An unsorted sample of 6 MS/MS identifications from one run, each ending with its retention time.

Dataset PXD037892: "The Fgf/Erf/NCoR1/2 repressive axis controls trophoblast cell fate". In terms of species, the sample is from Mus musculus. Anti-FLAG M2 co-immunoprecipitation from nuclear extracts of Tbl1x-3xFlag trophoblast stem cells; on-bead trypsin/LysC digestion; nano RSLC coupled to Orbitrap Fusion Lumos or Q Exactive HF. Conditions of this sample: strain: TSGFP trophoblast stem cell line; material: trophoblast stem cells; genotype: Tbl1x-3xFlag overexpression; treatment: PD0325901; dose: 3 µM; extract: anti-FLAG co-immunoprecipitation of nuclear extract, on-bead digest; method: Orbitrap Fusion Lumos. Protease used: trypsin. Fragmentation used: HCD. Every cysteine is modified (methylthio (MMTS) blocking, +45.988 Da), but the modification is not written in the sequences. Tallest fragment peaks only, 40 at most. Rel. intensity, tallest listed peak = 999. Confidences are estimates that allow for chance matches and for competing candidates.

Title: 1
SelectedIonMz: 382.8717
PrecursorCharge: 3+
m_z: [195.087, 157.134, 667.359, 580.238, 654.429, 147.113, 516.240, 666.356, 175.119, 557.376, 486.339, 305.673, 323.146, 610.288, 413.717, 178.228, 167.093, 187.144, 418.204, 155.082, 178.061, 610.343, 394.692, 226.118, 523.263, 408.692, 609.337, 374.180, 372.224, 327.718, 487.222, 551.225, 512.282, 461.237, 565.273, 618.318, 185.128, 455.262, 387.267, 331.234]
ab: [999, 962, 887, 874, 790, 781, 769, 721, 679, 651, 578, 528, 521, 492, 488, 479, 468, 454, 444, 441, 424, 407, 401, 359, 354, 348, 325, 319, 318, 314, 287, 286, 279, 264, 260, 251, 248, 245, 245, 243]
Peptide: GHQLENHALK
Est. probability: 98%
Other contenders: none
Assignments: [(147.113, "y1"), (331.234, "y3"), (195.087, "b2"), (323.146, "b3"), (565.273, "b5"), (408.692, "b7++"), (167.093, "a2")]
tR = 18.0 min

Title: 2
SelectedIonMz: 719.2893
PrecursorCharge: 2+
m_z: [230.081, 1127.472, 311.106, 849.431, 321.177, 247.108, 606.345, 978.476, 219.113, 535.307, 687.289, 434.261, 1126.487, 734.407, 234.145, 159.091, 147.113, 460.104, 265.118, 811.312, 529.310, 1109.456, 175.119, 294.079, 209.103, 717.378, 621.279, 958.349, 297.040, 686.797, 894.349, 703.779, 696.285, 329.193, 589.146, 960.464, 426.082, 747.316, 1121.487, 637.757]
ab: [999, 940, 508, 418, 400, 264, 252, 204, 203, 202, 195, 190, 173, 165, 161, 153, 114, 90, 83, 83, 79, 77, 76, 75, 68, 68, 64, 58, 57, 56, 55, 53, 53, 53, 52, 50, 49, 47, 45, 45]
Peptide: YM(+15.99)CEN(+0.98)QATISSK
Est. probability: 98%
Other contenders: none
Assignments: [(147.113, "y1"), (234.145, "y2"), (321.177, "y3"), (434.261, "y4"), (535.307, "y5"), (606.345, "y6"), (734.407, "y7"), (849.431, "y8"), (978.476, "y9"), (1127.472, "y10"), (637.757, "y11++"), (311.106, "b2"), (460.104, "b3"), (589.146, "b4"), (717.378, "y7-NH3"), (960.464, "y9-H2O"), (1109.456, "y10-H2O"), (247.108, "b2-CH4SO"), (687.289, "prec-CH4SO++"), (297.040, "internal M(+15.99)C"), (426.082, "internal M(+15.99)CE")]
tR = 75.6 min

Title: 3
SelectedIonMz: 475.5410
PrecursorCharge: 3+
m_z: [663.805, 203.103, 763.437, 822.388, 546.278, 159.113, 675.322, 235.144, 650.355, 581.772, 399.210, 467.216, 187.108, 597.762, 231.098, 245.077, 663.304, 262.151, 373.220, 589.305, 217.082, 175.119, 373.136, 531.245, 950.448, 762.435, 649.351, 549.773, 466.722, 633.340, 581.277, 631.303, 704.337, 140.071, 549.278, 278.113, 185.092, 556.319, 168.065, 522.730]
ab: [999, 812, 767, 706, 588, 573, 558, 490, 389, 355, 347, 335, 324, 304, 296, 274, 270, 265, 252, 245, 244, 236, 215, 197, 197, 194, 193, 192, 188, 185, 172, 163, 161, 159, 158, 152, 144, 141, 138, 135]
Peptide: TEDEQFEFHSR
Est. probability: 99%
Other contenders: none
Assignments: [(175.119, "y1"), (262.151, "y2"), (399.210, "y3"), (546.278, "y4"), (675.322, "y5"), (822.388, "y6"), (950.448, "y7"), (597.762, "y9++"), (231.098, "b2"), (466.722, "y7-H2O++"), (467.216, "y7-NH3++"), (531.245, "y8-H2O++"), (203.103, "a2"), (373.136, "internal DEQ")]
tR = 63.7 min

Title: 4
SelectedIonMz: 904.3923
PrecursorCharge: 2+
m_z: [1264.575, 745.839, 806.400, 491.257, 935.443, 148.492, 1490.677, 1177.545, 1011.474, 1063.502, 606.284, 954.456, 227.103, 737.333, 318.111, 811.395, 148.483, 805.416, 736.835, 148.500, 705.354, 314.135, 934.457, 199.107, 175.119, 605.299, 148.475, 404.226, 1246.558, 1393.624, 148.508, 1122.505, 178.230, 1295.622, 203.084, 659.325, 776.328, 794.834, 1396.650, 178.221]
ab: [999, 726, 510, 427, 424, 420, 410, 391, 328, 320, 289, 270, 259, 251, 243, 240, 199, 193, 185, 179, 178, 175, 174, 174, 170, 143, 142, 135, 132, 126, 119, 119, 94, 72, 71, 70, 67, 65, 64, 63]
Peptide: MADPESNQETVN(+0.98)SSAAR
Est. probability: 98%
Other contenders: none
Assignments: [(175.119, "y1"), (404.226, "y4"), (491.257, "y5"), (606.284, "y6"), (705.354, "y7"), (806.400, "y8"), (935.443, "y9"), (1063.502, "y10"), (1177.545, "y11"), (1264.575, "y12"), (1393.624, "y13"), (1490.677, "y14"), (745.839, "y14++"), (203.084, "b2"), (318.111, "b3"), (1246.558, "y12-H2O"), (736.835, "y14-H2O++"), (737.333, "y14-NH3++"), (794.834, "y15-NH3++"), (199.107, "internal PE-CO"), (227.103, "internal PE"), (314.135, "internal PES")]
tR = 56.5 min

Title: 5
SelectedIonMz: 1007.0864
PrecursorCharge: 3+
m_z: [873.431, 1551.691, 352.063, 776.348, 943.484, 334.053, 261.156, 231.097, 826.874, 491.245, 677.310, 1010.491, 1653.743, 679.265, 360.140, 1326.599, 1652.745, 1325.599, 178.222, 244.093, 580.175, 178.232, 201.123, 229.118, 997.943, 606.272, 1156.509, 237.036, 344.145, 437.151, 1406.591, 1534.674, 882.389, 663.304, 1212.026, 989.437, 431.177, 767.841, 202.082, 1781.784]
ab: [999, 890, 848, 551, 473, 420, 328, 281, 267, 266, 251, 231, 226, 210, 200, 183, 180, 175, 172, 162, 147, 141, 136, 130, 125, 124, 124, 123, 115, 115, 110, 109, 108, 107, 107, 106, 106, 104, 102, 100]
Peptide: CSDLDQSNVTEETPEGEEHPVADTENK
Est. probability: 99%
Other contenders: none
Assignments: [(261.156, "y2"), (491.245, "y4"), (606.272, "y5"), (677.310, "y6"), (873.431, "y8"), (1010.491, "y9"), (1325.599, "y12"), (663.304, "y12++"), (1551.691, "y14"), (776.348, "y14++"), (1652.745, "y15"), (826.874, "y15++"), (1781.784, "y16"), (1156.509, "y21++"), (237.036, "b2"), (352.063, "b3"), (580.175, "b5"), (1534.674, "y14-NH3"), (767.841, "y14-NH3++"), (882.389, "y16-H2O++"), (1212.026, "y22-NH3++"), (334.053, "b3-H2O"), (201.123, "internal VT"), (202.082, "internal SN"), (229.118, "internal DL"), (231.097, "internal TE"), (244.093, "internal DQ"), (344.145, "internal DLD"), (360.140, "internal TEE"), (431.177, "internal SDLD"), (679.265, "internal PEGEEH"), (1326.599, "y12 13C"), (1653.743, "y15 13C")]
tR = 83.6 min

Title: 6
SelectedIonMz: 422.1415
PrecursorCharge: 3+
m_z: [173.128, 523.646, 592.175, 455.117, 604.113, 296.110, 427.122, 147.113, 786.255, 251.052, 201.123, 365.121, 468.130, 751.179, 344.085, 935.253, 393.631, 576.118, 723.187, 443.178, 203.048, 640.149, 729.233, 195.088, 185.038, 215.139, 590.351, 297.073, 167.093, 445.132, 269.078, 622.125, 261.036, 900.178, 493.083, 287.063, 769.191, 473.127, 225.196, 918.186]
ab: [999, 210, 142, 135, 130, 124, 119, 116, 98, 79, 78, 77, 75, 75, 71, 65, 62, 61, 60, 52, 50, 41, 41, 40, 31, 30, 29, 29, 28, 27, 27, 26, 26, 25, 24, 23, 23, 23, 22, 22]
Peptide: SIECGHCFCK
Est. probability: 99%
Other contenders: none
Assignments: [(147.113, "y1"), (296.110, "y2"), (443.178, "y3"), (592.175, "y4"), (729.233, "y5"), (365.121, "y5++"), (786.255, "y6"), (393.631, "y6++"), (935.253, "y7"), (468.130, "y7++"), (201.123, "b2"), (523.646, "y8-H2O++"), (173.128, "a2"), (167.093, "internal GH-CO"), (195.088, "internal GH"), (269.078, "internal CF-CO"), (287.063, "internal HC"), (297.073, "internal CF"), (344.085, "internal CGH"), (473.127, "internal ECGH"), (493.083, "internal CGHC")]
tR = 116.1 min